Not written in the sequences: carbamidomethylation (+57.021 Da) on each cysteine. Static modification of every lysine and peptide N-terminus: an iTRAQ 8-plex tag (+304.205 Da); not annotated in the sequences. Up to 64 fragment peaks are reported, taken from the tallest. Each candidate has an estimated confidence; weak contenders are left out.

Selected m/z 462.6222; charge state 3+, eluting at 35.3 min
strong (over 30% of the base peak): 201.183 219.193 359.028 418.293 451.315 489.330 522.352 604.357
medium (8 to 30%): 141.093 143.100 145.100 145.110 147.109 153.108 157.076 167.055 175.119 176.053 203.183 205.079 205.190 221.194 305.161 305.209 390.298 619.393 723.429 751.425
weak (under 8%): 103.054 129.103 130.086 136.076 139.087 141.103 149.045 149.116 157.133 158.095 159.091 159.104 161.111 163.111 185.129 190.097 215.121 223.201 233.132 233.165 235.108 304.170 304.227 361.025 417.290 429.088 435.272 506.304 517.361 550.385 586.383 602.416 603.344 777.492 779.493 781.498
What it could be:
- IADFIAK 99%
Mods: only the fixed ones | Elemental formula: C51[13C]14H108N14[15N]2O16 | Monoisotopic mass: 1384.8540 Da | Share of listed intensity explained: 40% | Cleavages seen: 6 of 6 | Protein match: Heat shock protein 90 (htpG, B0JQV2) | Protein positions: 328-334 | Neutral mass: 1384.845 Da | Order not shown by the fragments: none
Fragment ions:
m/z 451.315: y1
m/z 522.352: y2
m/z 418.293: b1
m/z 489.330: b2
m/z 604.357: b3
m/z 751.425: b4
m/z 390.298: a1
m/z 723.429: a4
m/z 305.209: whole tag

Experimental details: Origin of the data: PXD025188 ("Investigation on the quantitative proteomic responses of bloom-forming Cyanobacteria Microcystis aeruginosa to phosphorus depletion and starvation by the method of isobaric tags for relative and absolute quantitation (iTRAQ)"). Species: Microcystis aeruginosa. The enzyme used for digestion was trypsin. Fragment spectra were generated by HCD and measured on Q Exactive HF.